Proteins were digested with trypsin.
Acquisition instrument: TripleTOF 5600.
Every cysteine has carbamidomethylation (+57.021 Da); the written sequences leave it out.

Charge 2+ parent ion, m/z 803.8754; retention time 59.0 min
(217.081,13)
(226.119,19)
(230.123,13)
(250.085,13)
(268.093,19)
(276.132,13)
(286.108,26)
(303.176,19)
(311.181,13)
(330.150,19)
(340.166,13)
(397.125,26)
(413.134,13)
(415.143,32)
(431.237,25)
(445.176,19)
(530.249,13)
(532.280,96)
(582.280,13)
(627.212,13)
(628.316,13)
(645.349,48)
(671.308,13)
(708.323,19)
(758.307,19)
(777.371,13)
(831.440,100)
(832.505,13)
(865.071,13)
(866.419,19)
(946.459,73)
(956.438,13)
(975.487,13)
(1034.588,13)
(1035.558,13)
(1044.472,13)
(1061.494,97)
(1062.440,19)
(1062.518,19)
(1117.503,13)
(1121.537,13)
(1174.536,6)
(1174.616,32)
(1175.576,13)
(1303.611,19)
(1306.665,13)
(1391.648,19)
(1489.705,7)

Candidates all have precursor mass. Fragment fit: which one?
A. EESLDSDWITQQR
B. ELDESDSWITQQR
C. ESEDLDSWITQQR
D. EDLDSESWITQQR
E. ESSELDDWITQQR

ESSELDDWITQQR, listed as E. How many b and y ions match? 5 for A, 4 for B, 5 for C, 4 for D and 8 for E.

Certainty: 0.99
Interpreted peaks:
y2: 303.176
y3: 431.237
y4: 532.280
y6: 831.440
y7: 946.459
y8: 1061.494
y10: 1303.611
b2: 217.081
y8-NH3: 1044.472
b3-H2O: 286.108
b4-H2O: 415.143